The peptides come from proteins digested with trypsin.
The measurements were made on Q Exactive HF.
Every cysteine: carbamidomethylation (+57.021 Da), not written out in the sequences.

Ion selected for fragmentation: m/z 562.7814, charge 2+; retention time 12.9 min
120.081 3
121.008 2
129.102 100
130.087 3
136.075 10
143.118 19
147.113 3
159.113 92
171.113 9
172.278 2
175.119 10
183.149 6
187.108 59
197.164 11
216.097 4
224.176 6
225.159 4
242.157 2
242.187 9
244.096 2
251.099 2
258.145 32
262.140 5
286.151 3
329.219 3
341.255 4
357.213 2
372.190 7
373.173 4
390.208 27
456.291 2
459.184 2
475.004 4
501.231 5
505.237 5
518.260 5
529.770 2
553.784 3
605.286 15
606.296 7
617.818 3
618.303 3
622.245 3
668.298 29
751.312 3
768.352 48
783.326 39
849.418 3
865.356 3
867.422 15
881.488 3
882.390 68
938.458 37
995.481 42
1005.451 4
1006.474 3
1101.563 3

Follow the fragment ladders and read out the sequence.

Converting the precursor at m/z 562.7814 (2+) to neutral mass gives 1123.548 Da.

From a start of water plus a proton (19.018), the y ions read from the C-terminal end:
y1 147.113: +128.095 = K
y2 262.140: +115.027 = D
y4 518.260: +256.120 = maybe Q + Q
y5 605.286: +87.026 = S
y6 768.352: +163.066 = Y
y7 867.422: +99.070 = V
y8 938.458: +71.036 = A
Mass difference, last y ion to MH+: 186.10 = possibly W, or S + V (order not shown)

b ladder, starting at 1.007 for a proton, read from the N-terminus:
b2 187.108: +186.101 = possibly S + V (order not shown)
b3 258.145: +71.037 = A
b4 357.213: +99.068 = V

Combined: [186.101]AVYS[256.120]DK. These steps give only the mass of each gap.

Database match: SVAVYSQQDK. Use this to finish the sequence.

186.101 Da is SV, whose residues add up to 186.100.
256.120 Da is QQ, whose residues add up to 256.117.
Its calculated mass is 1123.551 Da, and the precursor gives 1123.548.

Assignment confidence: very high
Marked peaks: y1 = 147.113, y2 = 262.140, y4 = 518.260, y5 = 605.286, y6 = 768.352, y7 = 867.422, y8 = 938.458, b2 = 187.108, b3 = 258.145, b4 = 357.213, y1-H2O = 129.102, y1-NH3 = 130.087, y3-H2O = 372.190, y3-NH3 = 373.173, y4-NH3 = 501.231, a2 = 159.113, a4 = 329.219, internal-VA-CO = 143.118, internal-VA = 171.113, internal-SQ = 216.097, internal-SQQD = 459.184, imm(Y) = 136.075
Probable second peptide in the scan: KLVDYDSQR, 2+, precursor 562.29. Ions: y1 = 175.119, b2 = 242.187, b3 = 341.255, y3 = 390.208, y4 = 505.237, y5 = 668.298, y6 = 783.326, y7 = 882.390, y8 = 995.481